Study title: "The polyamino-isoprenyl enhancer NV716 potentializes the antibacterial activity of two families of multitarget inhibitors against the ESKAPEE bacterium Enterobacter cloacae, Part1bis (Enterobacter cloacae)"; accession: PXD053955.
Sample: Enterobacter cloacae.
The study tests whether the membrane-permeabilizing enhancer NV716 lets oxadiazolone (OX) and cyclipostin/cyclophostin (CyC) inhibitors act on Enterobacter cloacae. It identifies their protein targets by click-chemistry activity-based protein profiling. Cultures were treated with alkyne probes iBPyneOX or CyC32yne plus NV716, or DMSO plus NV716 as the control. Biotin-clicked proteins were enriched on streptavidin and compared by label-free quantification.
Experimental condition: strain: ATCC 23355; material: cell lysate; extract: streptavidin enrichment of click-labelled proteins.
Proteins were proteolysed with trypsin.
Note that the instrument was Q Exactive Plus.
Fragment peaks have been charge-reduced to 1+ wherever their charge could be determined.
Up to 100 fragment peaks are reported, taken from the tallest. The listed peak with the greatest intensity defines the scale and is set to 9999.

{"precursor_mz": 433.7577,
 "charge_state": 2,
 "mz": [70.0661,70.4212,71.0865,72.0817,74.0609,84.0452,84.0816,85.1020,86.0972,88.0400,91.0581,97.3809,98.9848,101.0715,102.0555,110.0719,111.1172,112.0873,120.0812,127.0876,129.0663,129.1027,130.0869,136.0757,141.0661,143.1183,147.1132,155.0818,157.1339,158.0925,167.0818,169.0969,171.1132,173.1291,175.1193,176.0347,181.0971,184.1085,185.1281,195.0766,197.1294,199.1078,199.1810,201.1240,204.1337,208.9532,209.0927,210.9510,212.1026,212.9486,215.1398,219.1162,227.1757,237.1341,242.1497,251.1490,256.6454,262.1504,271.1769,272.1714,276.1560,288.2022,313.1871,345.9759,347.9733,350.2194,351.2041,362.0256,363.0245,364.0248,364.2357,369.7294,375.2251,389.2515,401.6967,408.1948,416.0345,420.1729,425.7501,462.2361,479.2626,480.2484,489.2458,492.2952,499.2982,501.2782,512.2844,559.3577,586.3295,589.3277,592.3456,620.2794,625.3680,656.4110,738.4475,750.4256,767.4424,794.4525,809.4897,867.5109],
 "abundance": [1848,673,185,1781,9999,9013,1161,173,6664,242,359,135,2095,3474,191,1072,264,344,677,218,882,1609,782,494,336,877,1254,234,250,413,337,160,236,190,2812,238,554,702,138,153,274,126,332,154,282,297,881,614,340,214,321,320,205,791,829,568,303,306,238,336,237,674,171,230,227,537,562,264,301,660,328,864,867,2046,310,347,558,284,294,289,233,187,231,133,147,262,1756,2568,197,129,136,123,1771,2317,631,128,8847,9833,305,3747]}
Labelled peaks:
147.1132,y(1)+ +K
276.1560,y(2)+ +E
375.2251,y(3)+ +V
512.2844,y(4)+ +H
256.6454,y(4)++
625.3680,y(5)+ +L
313.1871,y(5)++
738.4475,y(6)+ +L
369.7294,y(6)++
809.4897,y(7)+ +A
129.0663,b(2)+ +GA
242.1497,b(3)+ +L
492.2952,b(5)+ +LH
129.1027,y(1)-H2O+
130.0869,y(1)-NH3+
101.0715,a(2)+
350.2194,int(LHV)
364.2357,int(LLH)
479.2626,int(LHVE)
72.0817,immonium V
84.0452,immonium E-H2O
84.0816,immonium K-NH3
86.0972,immonium L/I
102.0555,immonium E
110.0719,immonium H
Candidate sequences:
1) GALLHVEK, 0.99
Elemental formula: C39H67N11O11
Calculated monoisotopic mass: 865.5022 Da
Error: -1.5 ppm
Share of listed intensity explained: 35%
Bonds covered: 7 of 7
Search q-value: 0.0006
Protein match: Isoleucine--tRNA ligase (ileS, A0A7H8U9I7)
Position in protein: 391-398
Order not shown by the fragments: none